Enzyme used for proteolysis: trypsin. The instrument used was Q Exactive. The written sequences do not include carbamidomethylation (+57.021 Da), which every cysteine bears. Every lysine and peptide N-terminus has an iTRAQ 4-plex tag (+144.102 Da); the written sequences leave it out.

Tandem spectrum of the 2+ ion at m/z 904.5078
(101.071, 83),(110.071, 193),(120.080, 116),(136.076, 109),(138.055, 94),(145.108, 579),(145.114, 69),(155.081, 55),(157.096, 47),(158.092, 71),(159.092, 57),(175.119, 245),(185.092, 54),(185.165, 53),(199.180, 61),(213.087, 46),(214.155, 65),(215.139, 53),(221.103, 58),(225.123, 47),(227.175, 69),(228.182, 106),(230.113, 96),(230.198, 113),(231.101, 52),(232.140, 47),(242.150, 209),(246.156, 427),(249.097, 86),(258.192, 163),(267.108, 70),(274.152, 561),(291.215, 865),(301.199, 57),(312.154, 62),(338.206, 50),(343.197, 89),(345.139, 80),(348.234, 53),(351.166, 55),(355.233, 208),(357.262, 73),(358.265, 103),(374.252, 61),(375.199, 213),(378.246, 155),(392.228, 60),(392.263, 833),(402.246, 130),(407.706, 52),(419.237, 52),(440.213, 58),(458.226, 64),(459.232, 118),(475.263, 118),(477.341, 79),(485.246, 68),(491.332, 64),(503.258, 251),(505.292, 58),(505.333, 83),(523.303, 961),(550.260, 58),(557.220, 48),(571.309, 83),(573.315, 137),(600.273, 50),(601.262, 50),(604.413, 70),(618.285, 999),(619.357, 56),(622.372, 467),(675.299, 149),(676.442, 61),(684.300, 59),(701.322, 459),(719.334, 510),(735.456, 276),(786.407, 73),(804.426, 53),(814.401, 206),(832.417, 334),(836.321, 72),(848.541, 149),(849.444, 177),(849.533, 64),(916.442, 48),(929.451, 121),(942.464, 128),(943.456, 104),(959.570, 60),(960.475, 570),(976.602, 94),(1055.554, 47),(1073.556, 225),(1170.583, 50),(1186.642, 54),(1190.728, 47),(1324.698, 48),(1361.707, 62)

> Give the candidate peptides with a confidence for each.
ETQDTLQLLVMTK
Estimated confidence: high

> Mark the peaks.
101.071 imm. Q | 145.108 tag ion | 199.180 int. LL-CO | 214.155 int. LQ-CO | 215.139 int. TL | 227.175 int. LL | 230.113 int. TQ | 242.150 int. LQ | 246.156 a1 | 274.152 b1 | 291.215 y1 | 343.197 int. TLQ | 345.139 int. TQD | 355.233 int. LQL | 374.252 y2-H2O | 375.199 b2 | 392.263 y2 | 458.226 int. QDTL | 475.263 a3 | 485.246 b3-H2O | 503.258 b3 | 505.292 y3-H2O | 523.303 y3 | 600.273 b4-H2O | 601.262 b4-NH3 | 618.285 b4 | 622.372 y4 | 701.322 b5-H2O | 719.334 b5 | 735.456 y5 | 804.426 a6 | 814.401 b6-H2O | 832.417 b6 | 848.541 y6 | 942.464 b7-H2O | 943.456 b7-NH3 | 959.570 y7-NH3 | 960.475 b7 | 976.602 y7 | 1055.554 b8-H2O | 1073.556 b8 | 1186.642 b9 | 1190.728 y9